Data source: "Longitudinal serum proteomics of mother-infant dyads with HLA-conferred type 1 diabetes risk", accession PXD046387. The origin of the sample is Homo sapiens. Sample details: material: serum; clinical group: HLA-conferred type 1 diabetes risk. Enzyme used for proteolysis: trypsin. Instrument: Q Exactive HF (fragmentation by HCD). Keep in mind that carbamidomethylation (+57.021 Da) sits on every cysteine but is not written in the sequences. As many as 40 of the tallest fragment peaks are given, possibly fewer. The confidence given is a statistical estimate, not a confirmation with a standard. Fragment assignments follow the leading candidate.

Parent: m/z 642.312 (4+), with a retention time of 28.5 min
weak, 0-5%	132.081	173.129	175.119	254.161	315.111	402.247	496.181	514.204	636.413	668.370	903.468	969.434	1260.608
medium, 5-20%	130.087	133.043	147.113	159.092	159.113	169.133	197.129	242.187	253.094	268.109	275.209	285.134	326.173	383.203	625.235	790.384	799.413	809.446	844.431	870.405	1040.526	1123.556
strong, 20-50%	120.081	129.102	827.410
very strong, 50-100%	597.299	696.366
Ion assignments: 147.113 y1; 275.209 y2; 636.413 y5; 1123.556 y9; 1260.608 y10; 790.384 y13++; 870.405 y14++; 254.161 b2; 383.203 b3; 597.299 b5; 696.366 b6; 827.410 b7; 129.102 y1-H2O; 130.087 y1-NH3; 969.434 b8-H2O; 668.370 a6; 799.413 a7; 242.187 int LK; 253.094 int HD; 285.134 int FH; 326.173 int PEV; 496.181 int HDNE; 514.204 int FHDN; 120.081 immonium F; 133.043 immonium C(cam)
Candidate: RPEVDVMCTAFHDNEETFLKK
Certainty: 90%
Modified residues: only the fixed ones
Formula: C111H172N30O36S2
Calculated monoisotopic mass: 2565.1992 Da
Explained intensity: 79%
Bonds covered: 11 of 20
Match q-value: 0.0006
Measured neutral mass: 2565.219 Da
Order not shown by the fragments: R1-P2, V4-D5, T9-F11, D13-E16, T17-L19